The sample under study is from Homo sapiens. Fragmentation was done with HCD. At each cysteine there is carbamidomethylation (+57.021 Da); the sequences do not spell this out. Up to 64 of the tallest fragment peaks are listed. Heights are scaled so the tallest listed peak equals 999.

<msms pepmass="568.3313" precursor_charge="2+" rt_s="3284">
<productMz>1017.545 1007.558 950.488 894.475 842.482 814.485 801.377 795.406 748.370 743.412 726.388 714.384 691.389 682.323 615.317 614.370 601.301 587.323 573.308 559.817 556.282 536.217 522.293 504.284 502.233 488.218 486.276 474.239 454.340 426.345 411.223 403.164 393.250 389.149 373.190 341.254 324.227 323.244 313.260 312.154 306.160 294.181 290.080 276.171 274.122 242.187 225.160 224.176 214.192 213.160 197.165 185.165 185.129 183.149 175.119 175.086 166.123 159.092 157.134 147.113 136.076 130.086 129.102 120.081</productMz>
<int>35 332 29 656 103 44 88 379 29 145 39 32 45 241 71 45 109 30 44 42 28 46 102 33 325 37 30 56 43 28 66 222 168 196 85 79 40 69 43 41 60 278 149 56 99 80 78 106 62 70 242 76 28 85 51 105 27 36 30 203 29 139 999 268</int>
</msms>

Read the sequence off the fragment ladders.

With m/z 568.3313 and charge 2+, the precursor has a neutral mass of 1134.648 Da.

y ions, from the C-terminus, starting at water plus a proton (19.018):
y1 147.113: +128.095 = K
y2 294.181: +147.068 = F
y3 393.250: +99.069 = V
y4 522.293: +129.043 = E
y5 682.323: +160.030 = C(+57.02)
y6 795.406: +113.083 = L/I
y7 894.475: +99.069 = V
y8 1007.558: +113.083 = L/I
What is left from the last y ion to MH+: 128.10 = K

We read the b series from the N-terminus, starting from a proton (1.007):
b2 242.187: +241.180 = tentatively K + L/I, order unknown
b3 341.254: +99.067 = V
b4 454.340: +113.086 = L/I
b5 614.370: +160.030 = C(+57.02)
b6 743.412: +129.042 = E
b7 842.482: +99.070 = V
From: last b ion; to: whole peptide (MH+ - H2O); difference: 275.16 = tentatively F + K, order unknown

We match the spectrum to KLVLCEVFK, calculated mass 1134.647 Da. The mass differences alone cannot distinguish L from I.

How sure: 99%
Peak assignments: 147.11 -> y1, 294.18 -> y2, 393.25 -> y3, 522.29 -> y4, 682.32 -> y5, 795.41 -> y6, 894.48 -> y7, 1007.56 -> y8, 504.28 -> y8^2, 242.19 -> b2, 341.25 -> b3, 454.34 -> b4, 614.37 -> b5, 743.41 -> b6, 842.48 -> b7, 129.10 -> y1-18, 130.09 -> y1-17, 276.17 -> y2-18, 224.18 -> b2-18, 225.16 -> b2-17, 323.24 -> b3-18, 324.23 -> b3-17, 726.39 -> b6-17, 486.28 -> b8-18^2, 214.19 -> a2, 313.26 -> a3, 426.35 -> a4, 814.49 -> a7, 559.82 -> parent-17^2, 185.17 -> int. LV-28, 213.16 -> int. LV, 274.12 -> int. LC, 290.08 -> int. CE, 373.19 -> int. VLC, 389.15 -> int. CEV, 403.16 -> int. LCE, 502.23 -> int. VLCE, 536.22 -> int. CEVF, 120.08 -> Imm-F